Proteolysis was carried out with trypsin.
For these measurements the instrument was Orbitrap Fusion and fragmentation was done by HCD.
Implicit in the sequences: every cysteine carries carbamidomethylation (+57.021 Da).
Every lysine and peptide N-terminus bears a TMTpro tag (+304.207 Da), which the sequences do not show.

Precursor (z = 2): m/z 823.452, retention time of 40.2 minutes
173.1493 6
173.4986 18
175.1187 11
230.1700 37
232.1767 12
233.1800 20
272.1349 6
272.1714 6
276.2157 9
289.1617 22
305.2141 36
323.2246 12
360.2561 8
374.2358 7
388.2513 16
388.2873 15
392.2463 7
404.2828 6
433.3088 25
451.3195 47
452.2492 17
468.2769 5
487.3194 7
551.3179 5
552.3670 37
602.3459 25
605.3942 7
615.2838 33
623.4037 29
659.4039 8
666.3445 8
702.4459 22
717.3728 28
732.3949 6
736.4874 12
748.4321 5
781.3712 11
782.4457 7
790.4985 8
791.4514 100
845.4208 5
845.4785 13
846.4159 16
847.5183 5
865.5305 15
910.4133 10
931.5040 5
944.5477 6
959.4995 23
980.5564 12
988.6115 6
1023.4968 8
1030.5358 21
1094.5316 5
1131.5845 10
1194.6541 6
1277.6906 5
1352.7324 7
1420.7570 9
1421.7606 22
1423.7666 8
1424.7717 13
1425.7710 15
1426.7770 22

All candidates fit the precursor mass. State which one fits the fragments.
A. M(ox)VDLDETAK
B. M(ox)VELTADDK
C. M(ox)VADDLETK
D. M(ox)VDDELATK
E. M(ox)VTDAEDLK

Answer: D

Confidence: 99%
Fragment assignments: [(305.21, "tag ion"), (433.31, "y1-H2O"), (451.32, "y1"), (452.25, "b1"), (487.32, "b2-CH4SO"), (551.32, "b2"), (552.37, "y2"), (602.35, "b3-CH4SO"), (605.39, "y3-H2O"), (623.40, "y3"), (666.34, "b3"), (717.37, "b4-CH4SO"), (736.49, "y4"), (781.37, "b4"), (791.45, "parent-CH4SO^2"), (846.42, "b5-CH4SO"), (847.52, "y5-H2O"), (865.53, "y5"), (910.41, "b5"), (959.50, "b6-CH4SO"), (980.56, "y6"), (1023.50, "b6"), (1030.54, "b7-CH4SO"), (1094.53, "b7"), (1131.58, "b8-CH4SO"), (1194.65, "y8")]